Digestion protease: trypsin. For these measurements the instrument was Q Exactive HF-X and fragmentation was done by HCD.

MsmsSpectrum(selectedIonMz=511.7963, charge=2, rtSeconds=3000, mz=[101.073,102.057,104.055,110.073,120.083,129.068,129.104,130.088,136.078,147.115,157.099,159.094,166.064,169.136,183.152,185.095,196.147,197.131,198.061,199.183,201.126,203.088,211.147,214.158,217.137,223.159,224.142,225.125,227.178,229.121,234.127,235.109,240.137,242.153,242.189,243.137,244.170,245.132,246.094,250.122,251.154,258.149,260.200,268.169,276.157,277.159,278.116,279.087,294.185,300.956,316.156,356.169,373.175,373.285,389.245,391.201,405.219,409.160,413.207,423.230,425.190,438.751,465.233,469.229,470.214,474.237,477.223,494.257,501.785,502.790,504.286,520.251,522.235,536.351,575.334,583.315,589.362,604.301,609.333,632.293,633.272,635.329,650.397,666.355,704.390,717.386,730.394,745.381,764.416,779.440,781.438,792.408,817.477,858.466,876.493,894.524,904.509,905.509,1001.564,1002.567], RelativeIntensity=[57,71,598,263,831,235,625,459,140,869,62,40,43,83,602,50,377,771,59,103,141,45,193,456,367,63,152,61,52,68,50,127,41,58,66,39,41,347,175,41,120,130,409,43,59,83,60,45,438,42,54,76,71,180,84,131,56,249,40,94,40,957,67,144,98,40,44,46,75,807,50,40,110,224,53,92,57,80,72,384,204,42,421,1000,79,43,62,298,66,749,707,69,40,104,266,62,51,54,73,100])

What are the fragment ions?
| m/z | ion |
|---|---|
| 101.073 | a1 |
| 104.055 | imm(M) |
| 129.104 | y1-H2O |
| 130.088 | y1-NH3 |
| 136.078 | imm(Y) |
| 147.115 | y1 |
| 214.158 | a2 |
| 224.142 | b2-H2O |
| 225.125 | b2-NH3 |
| 242.153 | b2 |
| 242.189 | y2-H2O |
| 260.200 | y2 |
| 356.169 | b3-NH3 |
| 373.285 | y3 |
| 391.201 | NYL internal |
| 409.160 | MNY internal |
| 469.229 | b4-H2O |
| 470.214 | b4-NH3 |
| 502.790 | prec-H2O^2 |
| 504.286 | NYLL internal |
| 536.351 | y4 |
| 632.293 | b5-H2O |
| 633.272 | b5-NH3 |
| 650.397 | y5 |
| 745.381 | b6-H2O |
| 764.416 | y6-NH3 |
| 781.438 | y6 |
| 858.466 | b7-H2O |
| 894.524 | y7 |

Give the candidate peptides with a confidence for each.
QIMNYLLK (99%)
Apparently also in the isolation window: MM[+15.9949]LHPSIDSLLEK [z=3] - y2 276.157, b2 279.087, y3 389.245, y5 589.362, y6 704.390, y7 817.477, y8 904.509, y9 1001.564